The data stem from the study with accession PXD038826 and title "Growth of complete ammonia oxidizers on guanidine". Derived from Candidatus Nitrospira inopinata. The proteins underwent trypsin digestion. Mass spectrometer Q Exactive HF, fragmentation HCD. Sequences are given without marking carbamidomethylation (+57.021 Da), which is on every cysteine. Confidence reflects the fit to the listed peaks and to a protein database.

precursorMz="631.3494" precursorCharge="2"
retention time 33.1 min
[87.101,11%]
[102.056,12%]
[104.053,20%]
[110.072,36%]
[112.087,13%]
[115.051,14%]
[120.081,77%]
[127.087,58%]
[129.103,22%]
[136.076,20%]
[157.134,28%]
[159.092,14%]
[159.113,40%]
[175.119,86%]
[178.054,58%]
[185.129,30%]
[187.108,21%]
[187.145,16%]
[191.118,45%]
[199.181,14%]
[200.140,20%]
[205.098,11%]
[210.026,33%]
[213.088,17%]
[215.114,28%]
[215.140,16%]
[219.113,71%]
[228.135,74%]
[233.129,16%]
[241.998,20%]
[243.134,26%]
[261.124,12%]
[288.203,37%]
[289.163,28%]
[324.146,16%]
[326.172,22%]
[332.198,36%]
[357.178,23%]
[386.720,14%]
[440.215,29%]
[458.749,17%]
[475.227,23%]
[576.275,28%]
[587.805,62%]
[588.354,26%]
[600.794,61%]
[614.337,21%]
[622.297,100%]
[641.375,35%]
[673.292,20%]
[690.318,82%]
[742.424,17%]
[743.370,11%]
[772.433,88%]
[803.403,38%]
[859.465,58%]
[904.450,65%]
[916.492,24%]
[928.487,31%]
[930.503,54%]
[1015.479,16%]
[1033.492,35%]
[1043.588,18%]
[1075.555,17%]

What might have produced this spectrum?
AFLASPSTLAQR
Match confidence: very strong, 99%
Other candidates: none found

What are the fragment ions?
772.433 = y7, 175.119 = y1, 120.081 = F immonium, 219.113 = b2, 859.465 = y8, 930.503 = y9, 191.118 = a2, 332.198 = b3, 588.354 = y5, 1043.588 = y10, 386.720 = y7^2+, 112.087 = R-17 immonium